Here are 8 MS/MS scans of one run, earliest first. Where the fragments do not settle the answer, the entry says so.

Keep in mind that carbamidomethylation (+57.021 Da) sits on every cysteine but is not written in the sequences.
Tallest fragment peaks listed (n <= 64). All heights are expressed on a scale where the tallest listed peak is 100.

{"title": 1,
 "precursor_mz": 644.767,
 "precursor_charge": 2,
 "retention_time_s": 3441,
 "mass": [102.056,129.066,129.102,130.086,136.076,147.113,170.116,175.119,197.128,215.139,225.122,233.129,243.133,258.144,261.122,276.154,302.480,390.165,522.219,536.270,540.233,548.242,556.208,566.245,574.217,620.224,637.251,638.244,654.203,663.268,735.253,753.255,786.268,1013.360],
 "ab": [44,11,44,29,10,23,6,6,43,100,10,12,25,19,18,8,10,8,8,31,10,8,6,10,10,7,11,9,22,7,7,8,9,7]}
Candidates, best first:
- EIELDDPYEK plus a calcium ion in place of two protons (+37.947 Da), site not determined (0.90)
Annotated peaks: 102.06 a(1), 129.10 y(1)-H2O, 130.09 y(1)-NH3, 136.08 imm(Y), 147.11 y(1), 215.14 a(2), 225.12 b(2)-H2O, 233.13 PY-CO internal, 243.13 b(2), 258.14 y(2)-H2O, 261.12 PY internal, 276.15 y(2), 390.17 PYE internal, 536.27 y(4), 620.22 b(5)-H2O, 638.24 b(5), 735.25 b(6)-H2O, 753.26 b(6), 1013.36 b(8)

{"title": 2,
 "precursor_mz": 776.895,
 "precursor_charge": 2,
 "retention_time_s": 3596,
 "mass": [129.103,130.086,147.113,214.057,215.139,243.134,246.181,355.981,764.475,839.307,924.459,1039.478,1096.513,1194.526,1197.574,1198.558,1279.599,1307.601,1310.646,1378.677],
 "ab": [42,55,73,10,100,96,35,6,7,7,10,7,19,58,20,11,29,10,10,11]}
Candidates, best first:
- LELTGDEATGANIVK and a sodium ion in place of a proton (+21.982 Da), position not fixed by the fragments (0.90)
Annotated peaks: 129.10 y(1)-H2O, 130.09 y(1)-NH3, 147.11 y(1), 215.14 a(2), 243.13 b(2), 246.18 y(2), 924.46 y(9), 1096.51 y(11), 1194.53 b(12), 1197.57 y(12), 1307.60 b(13), 1310.65 y(13)

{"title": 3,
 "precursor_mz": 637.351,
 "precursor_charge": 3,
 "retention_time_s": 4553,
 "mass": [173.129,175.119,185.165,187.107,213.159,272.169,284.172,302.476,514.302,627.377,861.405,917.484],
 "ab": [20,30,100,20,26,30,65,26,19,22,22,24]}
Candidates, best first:
- RFGGLTAVDVEHLEIPR via the M+1 peak (0.90)
Chemical formula: C85H137N25O25
Matched intensity: 31%
Residues whose order the peaks leave open: R1-D9, V10-H12, E14-I15
Annotated peaks: 175.12 y(1), 272.17 y(2), 514.30 y(4), 627.38 y(5), 917.48 b(9)

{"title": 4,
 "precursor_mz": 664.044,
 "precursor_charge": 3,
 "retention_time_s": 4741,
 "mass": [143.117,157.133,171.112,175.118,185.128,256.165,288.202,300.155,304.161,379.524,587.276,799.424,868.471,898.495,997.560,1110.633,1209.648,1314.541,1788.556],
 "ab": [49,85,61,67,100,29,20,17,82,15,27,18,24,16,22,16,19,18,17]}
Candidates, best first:
- LAAASGSALHLVVVLPADER via the M+1 peak (0.90)
Chemical formula: C88H149N25O27
Matched intensity: 64%
Residues whose order the peaks leave open: L1-A2, A4-L11, V14-L15, P16-D18
Annotated peaks: 157.13 a(2), 175.12 y(1), 185.13 b(2), 256.17 b(3), 304.16 y(2), 587.28 y(5), 799.42 y(7), 898.50 y(8), 997.56 y(9)

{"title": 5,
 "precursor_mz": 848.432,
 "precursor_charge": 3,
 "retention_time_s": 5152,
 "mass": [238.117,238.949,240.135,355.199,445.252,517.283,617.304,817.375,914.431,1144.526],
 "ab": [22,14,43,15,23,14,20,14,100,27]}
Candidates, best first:
- ALSTATLPAAFGPTVTEPAEGDNRVG via the M+1 peak (0.60)
- anything else (0.40)
Annotated peaks: 240.14 PAA internal, 355.20 b(4)-H2O, 445.25 y(4), 617.30 y(6), 817.38 y(8), 914.43 y(9), 1144.53 y(11)

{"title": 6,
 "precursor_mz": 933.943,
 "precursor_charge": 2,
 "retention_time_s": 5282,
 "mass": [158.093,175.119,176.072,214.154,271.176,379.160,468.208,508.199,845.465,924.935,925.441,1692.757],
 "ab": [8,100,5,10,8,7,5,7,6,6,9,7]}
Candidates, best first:
- QLDEAWAGENCGLLLR and a sodium ion in place of a proton (+21.982 Da), position not fixed by the fragments (0.40)
- anything else (0.60)
Annotated peaks: 158.09 y(1)-NH3, 175.12 y(1), 214.15 a(2), 271.18 y(2)-NH3, 379.16 b(3), 508.20 b(4), 845.47 y(7), 924.94 prec-H2O^2, 925.44 prec-NH3^2, 1692.76 b(15)

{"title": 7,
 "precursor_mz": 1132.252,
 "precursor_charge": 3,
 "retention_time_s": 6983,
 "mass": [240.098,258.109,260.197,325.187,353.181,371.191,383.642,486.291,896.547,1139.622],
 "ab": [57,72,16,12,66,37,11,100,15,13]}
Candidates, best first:
- EQLLETVAETDEELLEKHFGGEPLTVPEIK via the M+1 peak (0.60)
- anything else (0.40)
Annotated peaks: 240.10 b(2)-H2O, 258.11 b(2), 260.20 y(2), 353.18 b(3)-H2O, 371.19 b(3), 486.29 y(4), 896.55 y(8), 1139.62 y(11)

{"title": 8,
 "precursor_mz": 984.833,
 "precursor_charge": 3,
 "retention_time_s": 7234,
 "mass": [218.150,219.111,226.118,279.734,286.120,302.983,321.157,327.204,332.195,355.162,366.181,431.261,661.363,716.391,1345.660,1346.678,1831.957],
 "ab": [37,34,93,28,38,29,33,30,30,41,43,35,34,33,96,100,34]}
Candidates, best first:
- FAFLASLEPGM[Oxidation]LGQGAPQEQFDGIAAAAK via the M+1 peak (0.55)
- FAFLASLEP[Oxidation]GMLGQGAPQEQFDGIAAAAK via the M+1 peak (0.05)
- anything else (0.40)
The site of the modification is ambiguous.
Annotated peaks under the best match: 218.15 y(2), 219.11 b(2), 226.12 GAP internal, 327.20 IAAA internal, 332.20 AFL internal, 355.16 PQE internal, 366.18 b(3), 431.26 y(5), 716.39 y(8), 1345.66 y(13)

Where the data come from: The sample under study is from Microbacterium sp. LEw-1055. The sample: strain: Viu22. Proteolysis: trypsin. The instrument was Q Exactive HF.